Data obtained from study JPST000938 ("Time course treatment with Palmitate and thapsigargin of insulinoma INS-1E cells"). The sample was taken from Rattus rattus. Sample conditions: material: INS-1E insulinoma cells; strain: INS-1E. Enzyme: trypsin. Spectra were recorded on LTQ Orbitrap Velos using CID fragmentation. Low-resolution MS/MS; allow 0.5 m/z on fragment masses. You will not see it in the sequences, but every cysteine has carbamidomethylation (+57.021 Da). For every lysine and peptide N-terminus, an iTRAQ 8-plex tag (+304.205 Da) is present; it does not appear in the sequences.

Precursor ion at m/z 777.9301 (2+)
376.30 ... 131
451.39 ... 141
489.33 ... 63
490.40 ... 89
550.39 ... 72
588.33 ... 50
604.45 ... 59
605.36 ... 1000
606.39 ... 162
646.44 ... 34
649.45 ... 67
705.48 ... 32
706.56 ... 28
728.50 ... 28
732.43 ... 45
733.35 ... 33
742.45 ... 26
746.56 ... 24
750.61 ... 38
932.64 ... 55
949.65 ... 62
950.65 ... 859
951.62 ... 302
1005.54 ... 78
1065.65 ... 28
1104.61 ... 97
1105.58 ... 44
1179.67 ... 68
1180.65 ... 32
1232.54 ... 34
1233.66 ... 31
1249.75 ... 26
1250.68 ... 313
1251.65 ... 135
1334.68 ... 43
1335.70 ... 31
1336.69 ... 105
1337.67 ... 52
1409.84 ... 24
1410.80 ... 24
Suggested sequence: ANDPSSEVK (prob. 99%)
Modifications: only the fixed ones
Error: -3.5 ppm
Matched intensity: 70%
Bond coverage: 5 of 8
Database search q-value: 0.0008
Order not shown by the fragments: P4-E7
Peak labels: 451.39 y1; 550.39 y2; 950.65 y6; 1065.65 y7; 1179.67 y8; 376.30 b1; 490.40 b2; 605.36 b3; 1005.54 b7; 1104.61 b8; 932.64 y6-H2O; 588.33 b3-NH3; 606.39 b3+i; 951.62 y6+i; 1105.58 b8+i; 1180.65 y8+i